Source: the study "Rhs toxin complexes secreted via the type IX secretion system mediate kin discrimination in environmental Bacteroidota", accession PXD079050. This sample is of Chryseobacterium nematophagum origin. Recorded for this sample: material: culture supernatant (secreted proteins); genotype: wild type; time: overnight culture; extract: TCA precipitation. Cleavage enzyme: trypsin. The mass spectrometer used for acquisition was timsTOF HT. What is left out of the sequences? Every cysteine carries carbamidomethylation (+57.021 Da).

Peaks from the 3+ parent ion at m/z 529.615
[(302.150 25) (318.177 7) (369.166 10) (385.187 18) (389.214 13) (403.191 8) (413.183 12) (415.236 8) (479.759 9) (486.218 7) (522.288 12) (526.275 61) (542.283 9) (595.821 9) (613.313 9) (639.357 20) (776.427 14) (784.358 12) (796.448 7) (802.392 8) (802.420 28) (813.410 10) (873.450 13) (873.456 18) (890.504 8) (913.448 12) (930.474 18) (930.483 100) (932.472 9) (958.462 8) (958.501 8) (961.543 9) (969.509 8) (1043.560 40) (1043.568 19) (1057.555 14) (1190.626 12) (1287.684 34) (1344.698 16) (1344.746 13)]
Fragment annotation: 318.177 -> y3 | 389.214 -> y4 | 526.275 -> y5 | 639.357 -> y6 | 802.420 -> y7 | 873.456 -> y8 | 930.483 -> y9 | 1043.560 -> y10 | 522.288 -> y10++ | 1190.626 -> y11 | 595.821 -> y11++ | 1287.684 -> y12 | 1344.698 -> y13 | 913.448 -> y9-NH3 | 930.474 -> b9-H2O | 302.150 -> internal GPF | 415.236 -> internal GPFL
Rank 1: IEGPFLGAYIHAGNK
Assignment confidence: near certain
Chemical formula: C74H111N19O20
Theoretical neutral mass: 1585.8253 Da
Intensity explained: 64%
Bond coverage: 11 of 14
Organism: Chryseobacterium nematophagum
Order not shown by the fragments: I1-E2, G13-K15